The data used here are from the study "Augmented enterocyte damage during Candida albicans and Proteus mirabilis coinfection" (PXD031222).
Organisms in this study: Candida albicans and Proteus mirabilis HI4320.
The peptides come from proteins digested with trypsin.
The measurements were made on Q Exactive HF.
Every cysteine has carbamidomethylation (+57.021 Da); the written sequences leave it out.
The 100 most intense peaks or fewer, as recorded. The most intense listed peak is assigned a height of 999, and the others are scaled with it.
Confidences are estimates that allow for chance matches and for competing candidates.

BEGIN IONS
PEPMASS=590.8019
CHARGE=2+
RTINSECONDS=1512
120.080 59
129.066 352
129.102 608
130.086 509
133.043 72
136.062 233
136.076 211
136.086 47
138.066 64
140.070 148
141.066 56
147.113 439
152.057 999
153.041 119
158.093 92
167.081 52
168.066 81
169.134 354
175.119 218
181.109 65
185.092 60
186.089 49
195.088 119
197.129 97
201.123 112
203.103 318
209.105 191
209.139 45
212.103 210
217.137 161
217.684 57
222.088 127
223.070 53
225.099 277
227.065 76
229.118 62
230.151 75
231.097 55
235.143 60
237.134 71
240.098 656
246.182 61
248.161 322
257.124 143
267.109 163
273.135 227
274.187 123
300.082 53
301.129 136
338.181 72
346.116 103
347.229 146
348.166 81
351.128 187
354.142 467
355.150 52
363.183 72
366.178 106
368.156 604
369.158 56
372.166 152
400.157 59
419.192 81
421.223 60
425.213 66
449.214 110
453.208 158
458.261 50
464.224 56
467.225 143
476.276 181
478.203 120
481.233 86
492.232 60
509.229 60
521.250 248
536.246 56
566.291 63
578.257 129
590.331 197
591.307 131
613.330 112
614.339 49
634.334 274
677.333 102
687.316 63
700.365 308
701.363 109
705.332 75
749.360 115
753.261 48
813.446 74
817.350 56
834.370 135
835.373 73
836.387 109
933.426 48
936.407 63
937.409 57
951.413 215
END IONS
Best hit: (-17.03)-QQQLSHEVTK
Confidence in the match: 99%
Elemental formula: C50H81N15O18; Precursor mass error: +0.7 ppm; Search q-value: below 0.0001; Source protein: Protein translocase subunit SecA (secA, B4F102); Residues: 854-863; Protein's organism: Proteus mirabilis; Stretches of unproven order: Q1-Q2
Interpreted peaks: 129.102 = y1-H2O+, 130.086 = y1-NH3+, 147.113 = y1+, 212.103 = a2+, 222.088 = b2-H2O+, 223.070 = b2-NH3+, 230.151 = y2-H2O+, 240.098 = b2+, 248.161 = y2+, 338.181 = LSH internal, 347.229 = y3+, 348.166 = HEV-H2O internal, 351.128 = b3-NH3+, 354.142 = SHE internal, 366.178 = HEV internal, 368.156 = b3+, 369.158 = b3+ iso1, 453.208 = SHEV internal, 458.261 = y4-H2O+, 467.225 = b8++, 476.276 = y4+, 613.330 = y5+, 614.339 = y5+ iso1, 677.333 = a6+, 687.316 = b6-H2O+, 700.365 = y6+, 701.363 = y6+ iso1, 705.332 = b6+, 813.446 = y7+, 817.350 = b7-NH3+, 834.370 = b7+, 835.373 = b7+ iso1